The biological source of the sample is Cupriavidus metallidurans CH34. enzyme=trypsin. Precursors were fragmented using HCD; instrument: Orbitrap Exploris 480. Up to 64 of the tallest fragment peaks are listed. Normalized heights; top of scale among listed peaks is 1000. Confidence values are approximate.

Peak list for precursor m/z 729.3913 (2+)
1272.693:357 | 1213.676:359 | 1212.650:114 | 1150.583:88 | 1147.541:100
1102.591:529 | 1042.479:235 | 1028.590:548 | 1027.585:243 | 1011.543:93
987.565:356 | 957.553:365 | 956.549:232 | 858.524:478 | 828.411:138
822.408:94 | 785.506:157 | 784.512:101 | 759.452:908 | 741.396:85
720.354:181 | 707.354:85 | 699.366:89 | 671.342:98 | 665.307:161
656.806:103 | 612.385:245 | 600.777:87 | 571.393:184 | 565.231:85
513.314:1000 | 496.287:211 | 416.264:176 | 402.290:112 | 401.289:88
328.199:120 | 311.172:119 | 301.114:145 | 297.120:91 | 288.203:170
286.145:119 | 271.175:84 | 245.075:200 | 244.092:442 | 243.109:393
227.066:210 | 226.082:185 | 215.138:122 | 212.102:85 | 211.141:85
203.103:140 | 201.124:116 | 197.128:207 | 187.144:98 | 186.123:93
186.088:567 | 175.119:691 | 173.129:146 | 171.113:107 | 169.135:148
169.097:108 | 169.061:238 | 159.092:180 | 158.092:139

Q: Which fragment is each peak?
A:
  175.119 y1
  416.264 y3
  513.314 y4
  612.385 y5
  759.452 y6
  858.524 y7
  987.565 y8
  1102.591 y9
  1272.693 y11
  186.088 b2
  243.109 b3
  496.287 y4-NH3
  169.061 b2-NH3
  226.082 b3-NH3
  158.092 a2
  169.135 internal-VP-CO
  171.113 internal-GL
  197.128 internal-VP
  227.066 internal-DE-H2O
  245.075 internal-DE

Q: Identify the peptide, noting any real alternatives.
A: GQGLDEVFVPLQR
Est. probability: 0.99